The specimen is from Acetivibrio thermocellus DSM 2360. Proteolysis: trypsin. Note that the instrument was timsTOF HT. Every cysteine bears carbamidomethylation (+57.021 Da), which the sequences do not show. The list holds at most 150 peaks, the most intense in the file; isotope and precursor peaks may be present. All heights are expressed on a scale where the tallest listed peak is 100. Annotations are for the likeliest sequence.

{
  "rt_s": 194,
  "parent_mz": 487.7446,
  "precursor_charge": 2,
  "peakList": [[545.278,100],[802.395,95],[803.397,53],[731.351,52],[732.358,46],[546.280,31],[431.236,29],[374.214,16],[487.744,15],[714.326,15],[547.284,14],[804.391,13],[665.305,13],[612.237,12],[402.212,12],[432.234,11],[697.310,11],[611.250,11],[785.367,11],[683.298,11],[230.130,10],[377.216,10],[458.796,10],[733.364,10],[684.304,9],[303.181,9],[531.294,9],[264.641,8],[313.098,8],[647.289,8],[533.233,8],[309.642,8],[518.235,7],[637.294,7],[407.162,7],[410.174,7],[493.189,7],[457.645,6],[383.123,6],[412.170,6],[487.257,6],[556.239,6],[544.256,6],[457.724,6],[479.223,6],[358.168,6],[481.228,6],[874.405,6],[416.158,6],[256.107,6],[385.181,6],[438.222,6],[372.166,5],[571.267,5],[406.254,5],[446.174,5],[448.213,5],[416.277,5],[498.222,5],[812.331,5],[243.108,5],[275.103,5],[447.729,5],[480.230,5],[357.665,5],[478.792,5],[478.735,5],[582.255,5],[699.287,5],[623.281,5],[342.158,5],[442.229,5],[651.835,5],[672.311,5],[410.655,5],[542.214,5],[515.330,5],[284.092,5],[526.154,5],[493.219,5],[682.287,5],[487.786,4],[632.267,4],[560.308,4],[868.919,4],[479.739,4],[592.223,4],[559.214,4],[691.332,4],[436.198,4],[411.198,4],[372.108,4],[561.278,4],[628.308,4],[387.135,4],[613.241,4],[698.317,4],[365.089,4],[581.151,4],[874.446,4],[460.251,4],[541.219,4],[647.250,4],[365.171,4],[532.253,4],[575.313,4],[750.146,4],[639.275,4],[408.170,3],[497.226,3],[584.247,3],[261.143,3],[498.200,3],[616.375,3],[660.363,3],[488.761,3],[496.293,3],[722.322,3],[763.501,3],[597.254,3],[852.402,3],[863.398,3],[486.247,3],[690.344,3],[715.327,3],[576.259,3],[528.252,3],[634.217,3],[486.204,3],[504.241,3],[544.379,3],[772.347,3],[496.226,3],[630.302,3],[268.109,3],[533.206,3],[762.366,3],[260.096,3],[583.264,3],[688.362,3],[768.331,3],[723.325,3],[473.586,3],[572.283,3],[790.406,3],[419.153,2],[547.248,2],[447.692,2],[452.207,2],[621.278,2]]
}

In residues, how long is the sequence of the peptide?
Number of residues: 9.

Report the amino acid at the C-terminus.
R (arginine).

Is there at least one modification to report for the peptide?
None to report.

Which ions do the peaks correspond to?
  303.181 y2+
  374.214 y3+
  431.236 y4+
  545.278 y5+
  731.351 y6+
  802.395 y7+
  544.256 b5+
  672.311 b7+
  528.252 y5-NH3+
  714.326 y6-NH3+
  357.665 y6-NH3++
  785.367 y7-NH3+
  584.247 b6-NH3+
  478.735 precursor-H2O++
  487.744 precursor++
  243.108 int. NGA
  372.166 int. AWN
  546.280 y5+ M+1
  547.284 y5+ M+2
  715.327 y6-NH3+ M+1
  732.358 y6+ M+1
  733.364 y6+ M+2
  803.397 y7+ M+1

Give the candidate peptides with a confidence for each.
TAAWNGAQR
Probability: 99%

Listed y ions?
y2, y3, y4, y5, y6 and y7.

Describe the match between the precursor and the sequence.
From the calculated m/z, 487.7438, an error of +1.7 ppm follows.

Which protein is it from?
Beta-xylanase (Cthe_0912, A3DDW7), residues 608 to 616.

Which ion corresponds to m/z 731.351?
The signal at m/z 731.351 is annotated y6+: the last 6 residues (WNGAQR), charge 1+.